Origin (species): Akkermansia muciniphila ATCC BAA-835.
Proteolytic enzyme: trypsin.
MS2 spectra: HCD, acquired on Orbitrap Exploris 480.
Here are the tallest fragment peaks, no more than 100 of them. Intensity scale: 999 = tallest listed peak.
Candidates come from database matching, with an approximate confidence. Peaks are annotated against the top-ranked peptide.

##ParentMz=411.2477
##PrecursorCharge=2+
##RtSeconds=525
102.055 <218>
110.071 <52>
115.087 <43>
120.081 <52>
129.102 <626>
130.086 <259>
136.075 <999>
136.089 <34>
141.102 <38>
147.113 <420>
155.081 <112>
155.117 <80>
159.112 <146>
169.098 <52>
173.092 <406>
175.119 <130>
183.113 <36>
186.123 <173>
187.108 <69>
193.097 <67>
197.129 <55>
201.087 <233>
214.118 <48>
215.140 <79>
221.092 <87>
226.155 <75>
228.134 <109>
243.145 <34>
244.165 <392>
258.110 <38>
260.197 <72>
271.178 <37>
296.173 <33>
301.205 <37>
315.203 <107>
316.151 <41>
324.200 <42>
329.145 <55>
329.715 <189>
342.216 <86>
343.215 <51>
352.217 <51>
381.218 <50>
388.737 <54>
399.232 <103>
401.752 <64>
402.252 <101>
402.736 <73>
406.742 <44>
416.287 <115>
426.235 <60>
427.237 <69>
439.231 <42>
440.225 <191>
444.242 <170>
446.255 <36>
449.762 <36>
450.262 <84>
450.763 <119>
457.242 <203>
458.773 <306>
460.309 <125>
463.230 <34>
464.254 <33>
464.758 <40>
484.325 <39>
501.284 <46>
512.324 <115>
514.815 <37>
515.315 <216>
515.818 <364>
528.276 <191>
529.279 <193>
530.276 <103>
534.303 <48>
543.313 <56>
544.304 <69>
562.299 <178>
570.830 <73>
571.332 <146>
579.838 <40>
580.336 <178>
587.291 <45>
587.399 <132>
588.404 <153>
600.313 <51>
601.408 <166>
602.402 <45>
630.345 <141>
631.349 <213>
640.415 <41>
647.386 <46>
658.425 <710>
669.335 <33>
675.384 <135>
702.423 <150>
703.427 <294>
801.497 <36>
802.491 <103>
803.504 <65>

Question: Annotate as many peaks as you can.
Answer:
* 147.113 = y1 +K
* 260.197 = y2 +L
* 416.287 = y4 +GV
* 601.408 = y6 +GK
* 301.205 = y6^2+
* 658.425 = y7 +G
* 329.715 = y7^2+
* 221.092 = b2 +YG
* 463.230 = b5 +GKG
* 562.299 = b6 +V
* 675.384 = b7 +L
* 129.102 = y1-18
* 130.086 = y1-17
* 193.097 = a2
* 534.303 = a6
* 647.386 = a7
* 402.736 = precursor-17^2+
* 243.145 = GGK internal
* 136.075 = immonium Y

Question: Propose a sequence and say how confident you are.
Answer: YGGKGVLK (confidence 0.99)
Probably mixed in: KAAADAASVEAPK (3+, m/z 410.22): y2 244.165, b3 271.178, y3 315.203, b4 342.216, y4 444.242, b5 457.242, b6 528.276, y5 543.313, y6 630.345